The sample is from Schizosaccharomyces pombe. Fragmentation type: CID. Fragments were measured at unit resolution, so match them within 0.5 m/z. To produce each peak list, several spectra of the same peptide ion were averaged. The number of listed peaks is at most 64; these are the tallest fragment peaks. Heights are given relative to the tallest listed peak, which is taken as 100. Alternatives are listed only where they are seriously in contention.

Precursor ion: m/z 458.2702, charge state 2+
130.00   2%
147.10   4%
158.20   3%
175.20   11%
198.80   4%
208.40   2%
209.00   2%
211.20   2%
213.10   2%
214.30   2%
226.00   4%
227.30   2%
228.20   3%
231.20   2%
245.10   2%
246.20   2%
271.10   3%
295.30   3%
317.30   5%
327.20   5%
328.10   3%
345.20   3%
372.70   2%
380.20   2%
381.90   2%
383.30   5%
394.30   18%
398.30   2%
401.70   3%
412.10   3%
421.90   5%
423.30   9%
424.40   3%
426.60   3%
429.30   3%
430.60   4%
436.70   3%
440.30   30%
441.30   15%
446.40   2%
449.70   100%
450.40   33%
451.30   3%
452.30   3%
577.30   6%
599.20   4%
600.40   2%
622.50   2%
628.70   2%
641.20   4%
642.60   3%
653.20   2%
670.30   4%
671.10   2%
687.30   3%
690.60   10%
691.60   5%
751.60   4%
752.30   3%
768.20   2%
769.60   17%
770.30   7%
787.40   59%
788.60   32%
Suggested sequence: KPLMEAVK
ID confidence: near certain, 99%
Runners-up: nothing close
Modifications: none
Calculated mass: 914.5259 Da
Share of listed intensity explained: 35%
Bonds covered: 6 of 7
Annotated peaks:
130.00   2% unassigned
147.10   4% y1
158.20   3% unassigned
175.20   11% unassigned
198.80   4% unassigned
208.40   2% unassigned
209.00   2% unassigned
211.20   2% unassigned
213.10   2% unassigned
214.30   2% unassigned
226.00   4% b2
227.30   2% unassigned
228.20   3% y2-H2O
231.20   2% unassigned
245.10   2% unassigned
246.20   2% y2
271.10   3% unassigned
295.30   3% unassigned
317.30   5% y3
327.20   5% unassigned
328.10   3% unassigned
345.20   3% unassigned
372.70   2% unassigned
380.20   2% unassigned
381.90   2% unassigned
383.30   5% unassigned
394.30   18% y7++
398.30   2% unassigned
401.70   3% unassigned
412.10   3% unassigned
421.90   5% unassigned
423.30   9% unassigned
424.40   3% unassigned
426.60   3% unassigned
429.30   3% unassigned
430.60   4% unassigned
436.70   3% unassigned
440.30   30% unassigned
441.30   15% unassigned
446.40   2% unassigned
449.70   100% unassigned
450.40   33% unassigned
451.30   3% unassigned
452.30   3% unassigned
577.30   6% y5
599.20   4% b5
600.40   2% unassigned
622.50   2% unassigned
628.70   2% unassigned
641.20   4% unassigned
642.60   3% unassigned
653.20   2% unassigned
670.30   4% b6
671.10   2% unassigned
687.30   3% unassigned
690.60   10% y6
691.60   5% y6 iso1
751.60   4% unassigned
752.30   3% b7-NH3
768.20   2% unassigned
769.60   17% b7
770.30   7% unassigned
787.40   59% y7
788.60   32% y7 iso1